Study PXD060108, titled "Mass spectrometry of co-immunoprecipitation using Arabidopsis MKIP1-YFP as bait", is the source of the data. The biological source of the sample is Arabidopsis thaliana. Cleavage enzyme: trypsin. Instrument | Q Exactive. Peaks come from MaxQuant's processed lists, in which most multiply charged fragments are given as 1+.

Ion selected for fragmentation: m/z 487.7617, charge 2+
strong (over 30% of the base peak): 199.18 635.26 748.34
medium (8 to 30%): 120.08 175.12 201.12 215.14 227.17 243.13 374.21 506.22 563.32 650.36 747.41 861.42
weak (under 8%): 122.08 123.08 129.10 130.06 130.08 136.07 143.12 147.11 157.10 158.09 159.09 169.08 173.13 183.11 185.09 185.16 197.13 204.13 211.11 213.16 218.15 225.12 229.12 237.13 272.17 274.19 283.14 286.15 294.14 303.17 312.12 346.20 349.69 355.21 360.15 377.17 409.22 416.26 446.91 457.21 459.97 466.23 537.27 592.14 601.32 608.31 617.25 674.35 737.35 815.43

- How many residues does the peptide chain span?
  Number of residues: 8.

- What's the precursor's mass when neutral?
  (m/z − 1.00728) × 2 = 973.509 Da.

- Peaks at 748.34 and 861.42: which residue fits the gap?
  A gap of 113.08 fits leucine or isoleucine (L/I), residue mass 113.08.

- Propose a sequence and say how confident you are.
  LLLEESDR, 99%

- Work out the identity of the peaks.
  175.12 → y1
377.17 → y3
506.22 → y4
635.26 → y5
748.34 → y6
861.42 → y7
227.17 → b2
158.09 → y1-NH3
360.15 → y3-NH3
617.25 → y5-H2O
199.18 → a2
215.14 → LE-CO internal
225.12 → LE-H2O internal
243.13 → LE internal

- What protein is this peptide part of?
  Protein unc-13 homolog (PATROL1, Q8RX56), residues 554 to 561; the same sequence is also encoded elsewhere (other genes: 3).

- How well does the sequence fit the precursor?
  The theoretical m/z is 487.7613, which gives an error of +0.8 ppm.